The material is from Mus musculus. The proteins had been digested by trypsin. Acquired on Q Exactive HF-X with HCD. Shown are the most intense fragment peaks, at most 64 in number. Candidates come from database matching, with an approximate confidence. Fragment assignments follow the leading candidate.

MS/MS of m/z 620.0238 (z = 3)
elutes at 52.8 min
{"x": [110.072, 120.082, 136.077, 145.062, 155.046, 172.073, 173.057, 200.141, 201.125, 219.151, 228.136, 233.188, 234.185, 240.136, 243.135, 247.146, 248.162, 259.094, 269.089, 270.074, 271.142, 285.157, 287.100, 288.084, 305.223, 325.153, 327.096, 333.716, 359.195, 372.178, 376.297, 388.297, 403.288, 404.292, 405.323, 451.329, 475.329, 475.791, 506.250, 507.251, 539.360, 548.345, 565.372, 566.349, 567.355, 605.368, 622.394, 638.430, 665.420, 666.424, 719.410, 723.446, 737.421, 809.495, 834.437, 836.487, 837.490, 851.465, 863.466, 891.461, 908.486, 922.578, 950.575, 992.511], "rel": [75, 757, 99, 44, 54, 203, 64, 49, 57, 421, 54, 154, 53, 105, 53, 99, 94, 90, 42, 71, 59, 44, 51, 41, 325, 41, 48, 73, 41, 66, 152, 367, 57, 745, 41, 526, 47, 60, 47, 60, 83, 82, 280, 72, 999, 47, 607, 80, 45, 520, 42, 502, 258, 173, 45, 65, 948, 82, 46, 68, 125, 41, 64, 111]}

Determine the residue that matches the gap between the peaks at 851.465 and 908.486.
The gap equals 57.021 and corresponds to glycine (G), which has a residue mass of 57.021.

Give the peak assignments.
136.077 imm(Y)
145.062 N(deam)G-CO internal
172.073 GN internal
173.057 N(deam)G internal
200.141 NL-CO internal
228.136 NL internal
271.142 VGN internal
285.157 GNL internal
287.100 GNN(deam) internal
376.297 a(1)
404.292 b(1)
451.329 y(1)
539.360 a(2)
548.345 y(2)-NH3
565.372 y(2)
567.355 b(2)
605.368 y(3)-NH3
622.394 y(3)
638.430 a(3)
666.424 b(3)
719.410 y(4)-H2O
723.446 b(4)
737.421 y(4)
809.495 a(5)
834.437 y(5)-NH3
837.490 b(5)
851.465 y(5)
891.461 y(6)-NH3
908.486 y(6)
922.578 a(6)
950.575 b(6)

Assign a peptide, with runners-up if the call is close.
(tmtpro)-VYVGNLGNN(deam)GNK(tmtpro)
Reliability: 0.99

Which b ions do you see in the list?
b1, b2, b3, b4, b5 and b6.

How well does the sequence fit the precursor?
The calculated m/z comes out at 620.0153, for an error of +13.7 ppm.